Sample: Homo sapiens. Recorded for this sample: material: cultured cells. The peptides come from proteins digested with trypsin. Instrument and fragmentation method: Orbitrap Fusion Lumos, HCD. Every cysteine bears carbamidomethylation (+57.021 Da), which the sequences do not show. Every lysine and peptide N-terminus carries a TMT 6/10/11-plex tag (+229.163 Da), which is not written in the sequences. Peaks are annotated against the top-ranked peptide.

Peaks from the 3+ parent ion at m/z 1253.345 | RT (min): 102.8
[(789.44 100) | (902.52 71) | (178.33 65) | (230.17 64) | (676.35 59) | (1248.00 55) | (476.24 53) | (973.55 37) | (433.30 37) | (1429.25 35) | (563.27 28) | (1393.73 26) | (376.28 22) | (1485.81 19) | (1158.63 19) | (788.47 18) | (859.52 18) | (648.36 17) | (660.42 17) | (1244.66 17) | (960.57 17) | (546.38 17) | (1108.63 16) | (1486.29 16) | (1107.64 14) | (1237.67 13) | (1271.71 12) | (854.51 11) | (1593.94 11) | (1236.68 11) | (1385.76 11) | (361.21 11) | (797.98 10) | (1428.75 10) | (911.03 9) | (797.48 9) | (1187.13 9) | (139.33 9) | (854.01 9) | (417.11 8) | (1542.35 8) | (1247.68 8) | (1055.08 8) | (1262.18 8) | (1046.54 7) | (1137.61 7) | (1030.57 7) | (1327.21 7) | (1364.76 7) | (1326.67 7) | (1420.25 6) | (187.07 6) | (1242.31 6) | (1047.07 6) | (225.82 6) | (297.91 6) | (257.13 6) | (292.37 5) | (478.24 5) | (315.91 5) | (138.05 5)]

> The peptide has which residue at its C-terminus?
K = lysine.

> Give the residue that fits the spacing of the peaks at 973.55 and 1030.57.
Peak-to-peak difference 57.02; matches glycine (G), residue mass 57.02.

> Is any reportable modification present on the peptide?
Modifications to report: none.

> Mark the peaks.
376.28 = y1 | 433.30 = y2 | 546.38 = y3 | 660.42 = y4 | 788.47 = y5 | 859.52 = y6 | 960.57 = y7 | 1107.64 = y8 | 1236.68 = y9 | 1593.94 = y10 | 797.48 = y10^2 | 854.01 = y11^2 | 911.03 = y12^2 | 1055.08 = y14^2 | 1187.13 = y16^2 | 1428.75 = y21^2 | 361.21 = b1 | 476.24 = b2 | 563.27 = b3 | 676.35 = b4 | 789.44 = b5 | 902.52 = b6 | 973.55 = b7 | 1030.57 = b8 | 1158.63 = b9 | 1271.71 = b10 | 1385.76 = b11 | 1420.25 = y21-NH3^2 | 648.36 = a4 | 1247.68 = parent-NH3^3 | 257.13 = int AGQ | 230.17 = cleaved tag | 797.98 = y10^2 13C | 854.51 = y11^2 13C | 1108.63 = y8 13C

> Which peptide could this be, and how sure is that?
- MDSLLIAGQINTYCQNIKEFTAQNLGK (prob. 99%)